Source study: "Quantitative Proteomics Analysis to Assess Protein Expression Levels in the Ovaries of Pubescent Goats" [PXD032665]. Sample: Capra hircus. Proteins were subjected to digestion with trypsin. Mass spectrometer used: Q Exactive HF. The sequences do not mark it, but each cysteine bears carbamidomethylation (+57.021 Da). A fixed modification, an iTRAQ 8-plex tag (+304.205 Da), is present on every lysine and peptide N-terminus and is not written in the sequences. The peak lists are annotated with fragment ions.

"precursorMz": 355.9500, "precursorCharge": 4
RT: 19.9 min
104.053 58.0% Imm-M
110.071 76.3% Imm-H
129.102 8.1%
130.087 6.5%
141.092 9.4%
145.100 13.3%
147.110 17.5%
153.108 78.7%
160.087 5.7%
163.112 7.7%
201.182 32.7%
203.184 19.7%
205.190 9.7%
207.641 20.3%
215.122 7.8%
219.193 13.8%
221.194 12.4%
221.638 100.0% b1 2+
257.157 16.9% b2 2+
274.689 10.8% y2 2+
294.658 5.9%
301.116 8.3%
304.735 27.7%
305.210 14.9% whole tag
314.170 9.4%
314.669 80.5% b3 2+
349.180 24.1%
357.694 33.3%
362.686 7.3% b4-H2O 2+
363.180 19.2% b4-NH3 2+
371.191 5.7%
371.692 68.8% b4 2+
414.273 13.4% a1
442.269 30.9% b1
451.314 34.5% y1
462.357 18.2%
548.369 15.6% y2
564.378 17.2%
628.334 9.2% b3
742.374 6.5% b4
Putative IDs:
1. HADNMPK (confidence 0.99)
Mods: only the fixed ones | Molecular formula: C47[13C]14H101N17[15N]2O17S | Error: -3.2 ppm | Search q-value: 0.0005 | Neutral mass: 1419.771 Da | Residues whose order the peaks leave open: none